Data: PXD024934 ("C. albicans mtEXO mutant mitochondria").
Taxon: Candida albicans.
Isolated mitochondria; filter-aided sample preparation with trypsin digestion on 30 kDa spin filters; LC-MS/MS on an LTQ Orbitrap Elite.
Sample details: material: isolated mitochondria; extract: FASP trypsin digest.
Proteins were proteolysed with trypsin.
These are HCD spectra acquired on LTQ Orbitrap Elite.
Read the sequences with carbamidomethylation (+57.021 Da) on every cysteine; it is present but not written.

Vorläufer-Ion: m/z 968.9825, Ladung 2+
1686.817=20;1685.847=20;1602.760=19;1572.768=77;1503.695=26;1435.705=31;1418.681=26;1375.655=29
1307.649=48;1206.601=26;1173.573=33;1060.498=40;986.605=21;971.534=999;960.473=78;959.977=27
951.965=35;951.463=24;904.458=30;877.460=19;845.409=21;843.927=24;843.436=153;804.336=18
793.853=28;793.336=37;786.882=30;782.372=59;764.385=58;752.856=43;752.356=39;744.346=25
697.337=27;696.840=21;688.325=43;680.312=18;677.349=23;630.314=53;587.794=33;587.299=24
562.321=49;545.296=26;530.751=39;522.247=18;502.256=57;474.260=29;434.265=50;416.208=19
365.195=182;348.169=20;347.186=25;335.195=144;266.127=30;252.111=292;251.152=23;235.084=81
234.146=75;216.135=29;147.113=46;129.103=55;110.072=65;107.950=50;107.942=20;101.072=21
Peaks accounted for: 147.113 -> y1 +K; 234.146 -> y2 +S; 335.195 -> y3 +T; 434.265 -> y4 +V; 562.321 -> y5 +Q; 677.349 -> y6 +D; 764.385 -> y7 +S; 877.460 -> y8 +I; 1206.601 -> y11 +NTN; 1307.649 -> y12 +T; 1435.705 -> y13 +Q; 1572.768 -> y14 +H; 786.882 -> y14 2+; 1685.847 -> y15 +L; 843.436 -> y15 2+; 252.111 -> b2 +NH; 365.195 -> b3 +L; 502.256 -> b4 +H; 630.314 -> b5 +Q; 845.409 -> b7 +TN; 1060.498 -> b9 +TN; 530.751 -> b9 2+; 1173.573 -> b10 +I; 587.299 -> b10 2+; 1375.655 -> b12 +SD; 688.325 -> b12 2+; 1503.695 -> b13 +Q; 752.356 -> b13 2+; 1602.760 -> b14 +V; 129.103 -> y1-H2O; 216.135 -> y2-H2O; 545.296 -> y5-NH3; 1418.681 -> y13-NH3; 235.084 -> b2-NH3; 347.186 -> b3-H2O; 348.169 -> b3-NH3; 1686.817 -> b15-NH3; 474.260 -> a4; 959.977 -> prec-H2O 2+; 960.473 -> prec-NH3 2+; 251.152 -> internal HL; 266.127 -> internal HQ; 101.072 -> immonium Q; 110.072 -> immonium H; 752.856 -> b13 2+ isotope
Peptide: NHLHQTNTNISDQVTSK [near certain, 99%]
Modified residues: none | Formula: C79H129N27O30 | Calculated monoisotopic mass: 1935.9399 Da | Share of listed intensity explained: 61% | Backbone bonds with an ion: 14 of 16 | Order taken from the database: N1-H2, T8-N9